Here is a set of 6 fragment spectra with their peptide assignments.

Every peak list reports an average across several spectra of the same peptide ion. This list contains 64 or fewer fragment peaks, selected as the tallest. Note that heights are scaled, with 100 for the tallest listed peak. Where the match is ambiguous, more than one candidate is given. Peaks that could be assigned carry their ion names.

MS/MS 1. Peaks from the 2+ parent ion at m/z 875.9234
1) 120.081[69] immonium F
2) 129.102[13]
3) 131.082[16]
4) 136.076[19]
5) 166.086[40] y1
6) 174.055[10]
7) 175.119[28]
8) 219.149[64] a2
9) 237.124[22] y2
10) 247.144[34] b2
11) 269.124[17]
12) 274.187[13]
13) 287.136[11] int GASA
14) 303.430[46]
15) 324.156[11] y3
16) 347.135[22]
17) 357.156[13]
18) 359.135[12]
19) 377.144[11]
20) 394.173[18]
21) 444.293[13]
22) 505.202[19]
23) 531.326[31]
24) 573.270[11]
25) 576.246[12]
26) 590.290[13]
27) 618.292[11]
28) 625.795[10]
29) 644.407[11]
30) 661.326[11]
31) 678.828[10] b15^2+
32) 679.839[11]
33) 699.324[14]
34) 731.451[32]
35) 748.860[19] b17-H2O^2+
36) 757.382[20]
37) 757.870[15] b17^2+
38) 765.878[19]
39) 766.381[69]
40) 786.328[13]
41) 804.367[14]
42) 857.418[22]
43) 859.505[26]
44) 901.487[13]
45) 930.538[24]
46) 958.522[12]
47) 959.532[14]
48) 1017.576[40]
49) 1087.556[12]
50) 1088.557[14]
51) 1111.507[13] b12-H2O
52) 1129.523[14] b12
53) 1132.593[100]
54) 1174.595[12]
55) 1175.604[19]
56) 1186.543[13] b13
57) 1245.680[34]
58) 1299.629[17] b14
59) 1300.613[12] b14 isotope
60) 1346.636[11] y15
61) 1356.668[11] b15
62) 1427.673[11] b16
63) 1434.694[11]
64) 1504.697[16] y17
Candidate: VFGTGGTGDHSLGLGASAF
Probability correct: 99%
Chemical formula: C77H115N21O26
Bond coverage: 9 of 18

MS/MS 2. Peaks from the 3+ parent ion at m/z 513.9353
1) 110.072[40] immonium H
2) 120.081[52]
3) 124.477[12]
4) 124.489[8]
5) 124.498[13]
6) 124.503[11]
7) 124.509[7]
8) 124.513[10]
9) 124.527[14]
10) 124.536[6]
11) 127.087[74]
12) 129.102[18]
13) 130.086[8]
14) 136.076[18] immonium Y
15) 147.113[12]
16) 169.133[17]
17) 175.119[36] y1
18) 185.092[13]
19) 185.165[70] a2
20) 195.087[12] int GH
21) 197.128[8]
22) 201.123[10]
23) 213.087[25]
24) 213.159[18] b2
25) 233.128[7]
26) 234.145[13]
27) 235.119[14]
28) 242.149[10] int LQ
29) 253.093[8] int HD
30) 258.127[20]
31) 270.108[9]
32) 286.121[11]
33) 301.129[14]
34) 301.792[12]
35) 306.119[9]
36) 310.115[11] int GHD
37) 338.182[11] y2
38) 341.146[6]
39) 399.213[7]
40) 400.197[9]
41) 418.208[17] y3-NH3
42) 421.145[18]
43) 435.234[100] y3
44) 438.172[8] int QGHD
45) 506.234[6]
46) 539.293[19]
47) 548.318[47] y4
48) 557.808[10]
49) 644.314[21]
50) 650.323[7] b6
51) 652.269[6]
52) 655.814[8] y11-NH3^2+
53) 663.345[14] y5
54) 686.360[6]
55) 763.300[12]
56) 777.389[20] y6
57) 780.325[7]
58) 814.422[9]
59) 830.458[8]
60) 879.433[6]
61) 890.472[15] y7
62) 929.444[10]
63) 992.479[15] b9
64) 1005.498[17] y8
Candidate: VLQGHDINDLPYR
Probability correct: 99%
Chemical formula: C68H106N20O21
Bond coverage: 9 of 12

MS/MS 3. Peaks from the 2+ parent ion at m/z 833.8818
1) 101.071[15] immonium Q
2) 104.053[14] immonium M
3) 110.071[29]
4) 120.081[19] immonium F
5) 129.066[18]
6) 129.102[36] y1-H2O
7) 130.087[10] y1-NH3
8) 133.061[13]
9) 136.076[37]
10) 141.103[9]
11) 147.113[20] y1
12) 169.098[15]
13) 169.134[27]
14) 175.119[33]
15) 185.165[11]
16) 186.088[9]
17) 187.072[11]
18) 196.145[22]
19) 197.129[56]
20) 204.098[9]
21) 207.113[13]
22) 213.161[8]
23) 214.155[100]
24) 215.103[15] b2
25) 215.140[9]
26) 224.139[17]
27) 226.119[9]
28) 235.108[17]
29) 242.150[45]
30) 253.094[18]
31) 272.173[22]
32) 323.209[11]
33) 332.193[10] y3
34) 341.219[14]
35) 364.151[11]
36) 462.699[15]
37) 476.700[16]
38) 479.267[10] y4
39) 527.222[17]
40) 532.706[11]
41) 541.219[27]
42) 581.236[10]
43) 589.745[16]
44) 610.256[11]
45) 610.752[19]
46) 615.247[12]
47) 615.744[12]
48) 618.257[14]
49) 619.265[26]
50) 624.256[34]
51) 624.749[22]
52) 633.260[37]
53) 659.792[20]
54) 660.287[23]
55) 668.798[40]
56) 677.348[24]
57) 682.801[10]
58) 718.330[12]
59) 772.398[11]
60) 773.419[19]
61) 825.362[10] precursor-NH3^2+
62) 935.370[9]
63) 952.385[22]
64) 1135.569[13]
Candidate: VDMAN(+0.98)PASC(+57.02)QLFGQK
Probability correct: 90%
Chemical formula: C70H111N19O24S2
Bond coverage: 4 of 14

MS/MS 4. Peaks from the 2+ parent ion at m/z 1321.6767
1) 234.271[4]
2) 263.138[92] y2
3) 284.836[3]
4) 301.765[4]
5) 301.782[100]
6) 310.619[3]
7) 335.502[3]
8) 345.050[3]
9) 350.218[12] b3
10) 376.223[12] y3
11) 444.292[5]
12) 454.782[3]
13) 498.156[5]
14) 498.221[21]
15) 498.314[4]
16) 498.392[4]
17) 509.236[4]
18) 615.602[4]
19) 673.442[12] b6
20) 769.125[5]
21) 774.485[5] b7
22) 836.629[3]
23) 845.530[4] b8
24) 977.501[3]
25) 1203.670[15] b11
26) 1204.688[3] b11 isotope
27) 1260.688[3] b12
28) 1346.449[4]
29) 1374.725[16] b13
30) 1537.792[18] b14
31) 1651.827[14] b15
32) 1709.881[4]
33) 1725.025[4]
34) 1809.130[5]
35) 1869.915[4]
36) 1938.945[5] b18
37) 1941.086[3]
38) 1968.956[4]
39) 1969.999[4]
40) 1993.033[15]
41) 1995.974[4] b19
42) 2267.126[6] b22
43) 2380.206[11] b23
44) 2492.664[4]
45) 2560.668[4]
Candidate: VLHPLLTATQEGNYNGTEGISALPF
Probability correct: 99%
Chemical formula: C119H184N30O38
Bond coverage: 13 of 24

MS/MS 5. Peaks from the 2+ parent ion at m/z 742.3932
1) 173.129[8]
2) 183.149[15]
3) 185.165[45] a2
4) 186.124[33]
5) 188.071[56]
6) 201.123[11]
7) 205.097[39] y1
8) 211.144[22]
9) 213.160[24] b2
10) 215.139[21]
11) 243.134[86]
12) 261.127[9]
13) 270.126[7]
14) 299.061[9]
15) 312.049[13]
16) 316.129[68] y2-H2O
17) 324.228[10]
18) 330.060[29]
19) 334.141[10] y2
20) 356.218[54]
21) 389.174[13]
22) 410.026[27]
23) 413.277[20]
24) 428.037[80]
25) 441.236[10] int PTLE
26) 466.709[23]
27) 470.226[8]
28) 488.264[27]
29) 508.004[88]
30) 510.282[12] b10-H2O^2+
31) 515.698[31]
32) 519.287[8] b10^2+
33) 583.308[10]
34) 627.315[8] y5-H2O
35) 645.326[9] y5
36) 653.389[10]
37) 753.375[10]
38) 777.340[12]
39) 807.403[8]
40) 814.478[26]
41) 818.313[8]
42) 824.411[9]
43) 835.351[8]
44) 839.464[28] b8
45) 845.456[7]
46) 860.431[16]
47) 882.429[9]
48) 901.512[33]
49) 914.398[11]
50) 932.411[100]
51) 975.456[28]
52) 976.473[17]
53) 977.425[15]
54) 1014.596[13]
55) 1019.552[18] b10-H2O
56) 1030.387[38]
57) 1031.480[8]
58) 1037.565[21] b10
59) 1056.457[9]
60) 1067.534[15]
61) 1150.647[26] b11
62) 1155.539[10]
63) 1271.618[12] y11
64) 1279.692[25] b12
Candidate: VLGKPQTDPTLEW
Probability correct: 90%
Chemical formula: C68H106N16O21
Bond coverage: 5 of 12

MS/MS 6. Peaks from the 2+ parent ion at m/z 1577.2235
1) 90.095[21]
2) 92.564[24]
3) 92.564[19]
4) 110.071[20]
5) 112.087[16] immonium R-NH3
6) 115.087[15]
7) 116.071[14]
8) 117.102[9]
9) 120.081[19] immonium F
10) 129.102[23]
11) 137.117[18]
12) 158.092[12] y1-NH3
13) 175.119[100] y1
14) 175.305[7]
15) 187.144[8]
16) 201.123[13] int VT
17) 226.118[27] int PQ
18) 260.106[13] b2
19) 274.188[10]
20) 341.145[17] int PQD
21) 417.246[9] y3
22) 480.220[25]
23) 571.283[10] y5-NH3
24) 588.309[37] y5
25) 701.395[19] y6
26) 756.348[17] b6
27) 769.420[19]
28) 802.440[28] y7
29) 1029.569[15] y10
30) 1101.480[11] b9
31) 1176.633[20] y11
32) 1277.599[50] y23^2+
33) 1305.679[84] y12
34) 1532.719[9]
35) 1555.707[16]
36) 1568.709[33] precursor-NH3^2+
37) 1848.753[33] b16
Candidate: VC(+57.02)PQDRLCEGSC(+57.02)TLNDEFGAVTIGNIER
Probability correct: 90%
Chemical formula: C129H209N39O47S3
Bond coverage: 12 of 27

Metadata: Biological source: Escherichia coli. For these spectra the fragmentation method was HCD.